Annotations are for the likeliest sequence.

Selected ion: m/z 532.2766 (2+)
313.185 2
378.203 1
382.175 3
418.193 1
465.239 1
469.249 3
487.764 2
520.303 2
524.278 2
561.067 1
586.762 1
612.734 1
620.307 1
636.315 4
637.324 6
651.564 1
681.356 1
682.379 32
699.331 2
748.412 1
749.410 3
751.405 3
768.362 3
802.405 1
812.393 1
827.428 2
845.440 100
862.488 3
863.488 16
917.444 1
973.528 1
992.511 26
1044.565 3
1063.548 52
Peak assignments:
y5	682.379
y6	845.440
y7	992.511
b3	382.175
b7	917.444
y6-H2O	827.428
b6-H2O	812.393
p	1063.548
int YK[+86.0368]	378.203
Suggested sequence: AFYK[+86.0368]SFSK
Confidence: fair
Also possible: AFYKSFSK[+86.0368] (speculative)
Protein match: Endoplasmin (Hsp90b1, P08113)
Location: 357-364
Species: Mus musculus

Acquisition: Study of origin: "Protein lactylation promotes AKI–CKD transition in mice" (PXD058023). The sample comes from Mus musculus. Conditions of this sample: material: kidney. The protease here was trypsin. Instrument for these spectra: timsTOF Pro. Where isotope peaks gave a fragment's charge, it was converted to its singly charged m/z.